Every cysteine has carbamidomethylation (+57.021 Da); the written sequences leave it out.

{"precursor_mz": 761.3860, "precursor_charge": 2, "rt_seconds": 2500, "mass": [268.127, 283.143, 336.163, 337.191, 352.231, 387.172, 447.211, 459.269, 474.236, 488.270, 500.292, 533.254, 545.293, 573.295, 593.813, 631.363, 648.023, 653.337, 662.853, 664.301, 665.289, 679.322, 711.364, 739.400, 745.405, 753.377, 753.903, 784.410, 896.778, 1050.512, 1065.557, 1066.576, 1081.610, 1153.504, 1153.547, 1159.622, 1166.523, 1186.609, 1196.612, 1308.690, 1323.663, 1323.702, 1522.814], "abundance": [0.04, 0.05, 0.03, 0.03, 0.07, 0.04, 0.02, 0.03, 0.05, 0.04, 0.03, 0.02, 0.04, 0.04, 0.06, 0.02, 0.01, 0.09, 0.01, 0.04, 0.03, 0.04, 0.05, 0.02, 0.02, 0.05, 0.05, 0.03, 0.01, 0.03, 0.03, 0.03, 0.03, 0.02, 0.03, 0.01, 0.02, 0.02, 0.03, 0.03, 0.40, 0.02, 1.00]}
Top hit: TPHPVVNLMEEQK
ID confidence: 99%
PTMs: none
Molecular formula: C66H108N18O21S
Calculated monoisotopic mass: 1520.7657 Da
Matched intensity: 28%
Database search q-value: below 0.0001
Measured neutral mass: 1520.757 Da
Order not shown by the fragments: T1-P2, E10-K13
Assignments: 336.163 -> b3, 533.254 -> y4, 545.293 -> y9++, 593.813 -> y10++, 631.363 -> b6, 653.337 -> y11-H2O++, 664.301 -> y5, 679.322 -> b12-H2O++, 745.405 -> b7, 1186.609 -> y10, 1323.663 -> y11

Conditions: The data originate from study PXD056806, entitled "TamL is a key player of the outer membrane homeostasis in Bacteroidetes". Source organism: Flavobacterium johnsoniae. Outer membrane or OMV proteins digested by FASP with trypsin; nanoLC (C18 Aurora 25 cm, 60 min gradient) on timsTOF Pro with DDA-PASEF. Sample conditions: medium: CYE medium. Protease: trypsin. The instrument in this experiment was timsTOF Pro.